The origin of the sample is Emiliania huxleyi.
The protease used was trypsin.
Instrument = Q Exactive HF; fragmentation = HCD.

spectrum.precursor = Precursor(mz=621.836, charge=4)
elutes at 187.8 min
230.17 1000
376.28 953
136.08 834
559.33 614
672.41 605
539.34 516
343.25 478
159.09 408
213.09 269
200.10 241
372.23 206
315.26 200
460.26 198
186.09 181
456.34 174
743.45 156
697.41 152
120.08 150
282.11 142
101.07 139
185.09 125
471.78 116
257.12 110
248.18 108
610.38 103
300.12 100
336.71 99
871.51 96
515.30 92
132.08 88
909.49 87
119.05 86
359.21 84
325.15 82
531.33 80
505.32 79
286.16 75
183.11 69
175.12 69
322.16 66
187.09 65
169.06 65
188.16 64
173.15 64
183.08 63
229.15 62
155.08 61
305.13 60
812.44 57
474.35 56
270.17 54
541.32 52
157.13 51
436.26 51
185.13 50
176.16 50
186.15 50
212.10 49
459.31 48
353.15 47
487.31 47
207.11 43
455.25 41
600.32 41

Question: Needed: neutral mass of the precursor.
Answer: 2483.315 Da; that is (m/z − 1.00728) times 4.

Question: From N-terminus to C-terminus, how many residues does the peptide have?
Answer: Residues: 18.

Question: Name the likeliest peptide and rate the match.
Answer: [+229.1629]-ETVLAQAGQVWYPDSAYK[+229.1629]
P(correct): 99%

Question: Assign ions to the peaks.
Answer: y1 (376.28) | y2 (539.34) | y2(2+) (270.17) | y3 (610.38) | y4 (697.41) | y5 (812.44) | y6 (909.49) | y6(2+) (455.25) | b1 (359.21) | b2 (460.26) | b3 (559.33) | b4 (672.41) | b5 (743.45) | b6 (871.51) | b3-18 (541.32) | a3 (531.33) | internal LA-28 (157.13) | internal PD-28 (185.09) | internal LA (185.13) | internal GQ (186.09) | internal AQ (200.10) | internal PD (213.09) | internal QAG (257.12) | internal PDS-18 (282.11) | internal VW (286.16) | internal PDS (300.12) | Q immonium (101.07) | Y immonium (136.08) | W immonium (159.09) | cleaved tag (230.17)

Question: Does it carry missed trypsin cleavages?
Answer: It has none.